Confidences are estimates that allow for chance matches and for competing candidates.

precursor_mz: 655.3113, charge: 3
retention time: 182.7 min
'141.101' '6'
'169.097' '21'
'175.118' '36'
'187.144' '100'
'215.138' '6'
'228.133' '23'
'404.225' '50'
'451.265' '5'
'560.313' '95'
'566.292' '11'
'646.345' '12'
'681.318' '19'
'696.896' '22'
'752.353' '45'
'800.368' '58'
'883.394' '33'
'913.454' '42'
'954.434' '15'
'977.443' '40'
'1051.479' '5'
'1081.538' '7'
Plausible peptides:
1. LWNRDDLPAMADDYLR | probable
Modified residues: none; Calculated monoisotopic mass: 1962.9258 Da; Bonds covered: 9 of 15; Source protein: Ribosomal RNA large subunit methyltransferase J (rlmJ, Q88D82); Location: 67-82; Taxon: Pseudomonas putida; Precursor neutral mass: 1962.912 Da; Residues the ladder does not order: L1-D6, Y14-L15
Assigned peaks: 141.10 internal-PA-CO; 169.10 internal-PA; 175.12 y1; 451.27 y3; 566.29 y4; 681.32 y5; 752.35 y6; 800.37 b6; 883.39 y7; 913.45 b7; 954.43 y8; 1051.48 y9; 1081.54 b9

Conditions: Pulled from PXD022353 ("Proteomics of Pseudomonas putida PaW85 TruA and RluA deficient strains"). Organism of origin: Pseudomonas putida KT2440. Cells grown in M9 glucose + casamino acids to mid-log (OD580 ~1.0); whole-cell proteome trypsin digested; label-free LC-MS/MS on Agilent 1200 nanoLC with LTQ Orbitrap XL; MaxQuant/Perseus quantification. Experimental condition: strain: PaW85 (KT2440 isogenic); material: whole cells; genotype: truA deletion; medium: M9 glucose + casamino acids; time: mid-log phase. Enzyme: trypsin. Analysis was carried out on LTQ Orbitrap XL.